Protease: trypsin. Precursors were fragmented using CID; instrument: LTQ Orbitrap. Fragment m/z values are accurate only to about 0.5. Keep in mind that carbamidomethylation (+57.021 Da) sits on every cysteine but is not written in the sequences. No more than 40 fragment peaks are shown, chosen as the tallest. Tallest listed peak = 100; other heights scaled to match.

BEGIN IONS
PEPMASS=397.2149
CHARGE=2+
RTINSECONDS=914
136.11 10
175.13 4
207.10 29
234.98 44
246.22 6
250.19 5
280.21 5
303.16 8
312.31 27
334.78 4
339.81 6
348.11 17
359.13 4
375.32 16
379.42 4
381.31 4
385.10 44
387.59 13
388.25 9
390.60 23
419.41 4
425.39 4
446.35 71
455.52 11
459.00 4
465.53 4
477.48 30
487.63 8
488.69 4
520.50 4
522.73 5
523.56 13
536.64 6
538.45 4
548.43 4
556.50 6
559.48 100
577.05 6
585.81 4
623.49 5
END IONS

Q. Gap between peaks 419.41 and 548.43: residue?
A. A residue mass of 129.04, that of glutamate (E), matches the observed gap of 129.02.

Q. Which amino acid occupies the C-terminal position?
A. R (arginine).

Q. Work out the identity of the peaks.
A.
| m/z | ion |
|---|---|
| 136.11 | imm. Y |
| 175.13 | y1 |
| 207.10 | a2 |
| 234.98 | b2 |
| 246.22 | y2 |
| 348.11 | b3 |
| 375.32 | y3 |
| 388.25 | p-H2O(2+) |
| 419.41 | b4 |
| 446.35 | y4 |
| 548.43 | b5 |
| 559.48 | y5 |

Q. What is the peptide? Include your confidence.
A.
1. AYIAEAR [99%]

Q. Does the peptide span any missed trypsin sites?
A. Zero.